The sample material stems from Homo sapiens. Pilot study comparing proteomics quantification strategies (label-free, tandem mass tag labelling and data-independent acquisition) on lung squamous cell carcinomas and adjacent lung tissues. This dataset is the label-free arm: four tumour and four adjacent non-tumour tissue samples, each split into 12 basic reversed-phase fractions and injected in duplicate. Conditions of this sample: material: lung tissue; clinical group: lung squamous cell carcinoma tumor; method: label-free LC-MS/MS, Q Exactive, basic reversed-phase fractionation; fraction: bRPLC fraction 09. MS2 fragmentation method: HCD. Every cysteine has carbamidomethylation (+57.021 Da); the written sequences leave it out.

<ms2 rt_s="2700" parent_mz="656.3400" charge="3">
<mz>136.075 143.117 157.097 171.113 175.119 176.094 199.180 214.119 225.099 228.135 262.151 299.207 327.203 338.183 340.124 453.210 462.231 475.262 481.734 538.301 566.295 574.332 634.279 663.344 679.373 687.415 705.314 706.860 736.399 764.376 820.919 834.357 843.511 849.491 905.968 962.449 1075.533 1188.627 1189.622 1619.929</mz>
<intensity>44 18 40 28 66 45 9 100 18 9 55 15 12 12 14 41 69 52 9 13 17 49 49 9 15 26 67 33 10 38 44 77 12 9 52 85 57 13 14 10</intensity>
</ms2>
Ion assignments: 143.117 GL-CO internal | 157.097 b1 | 171.113 GL internal | 175.119 y1 | 214.119 b2 | 225.099 SH internal | 262.151 y2 | 299.207 a3 | 327.203 b3 | 338.183 SHL internal | 340.124 DSH internal | 453.210 LDSH internal | 462.231 y4 | 481.734 y9++ | 634.279 y6 | 663.344 y12++ | 705.314 y7 | 706.860 y13++ | 764.376 y14++ | 820.919 y15++ | 834.357 y8 | 905.968 y17++ | 962.449 y9 | 1075.533 y10 | 1188.627 y11 | 1189.622 y11 isotope
Proposed sequence: [Carbamyl]-LGLLDSHLIKEAGDAESR - 0.90
PTMs: carbamylation on the N-terminus
Molecular formula: C83H139N25O30
Share of listed intensity explained: 76%
Cleavages seen: 15 of 17
From protein: 14-3-3 protein sigma (SFN, P31947)
Species: Homo sapiens
Precursor neutral mass: 1965.998 Da
Residues the ladder does not order: G13-D14, A15-E16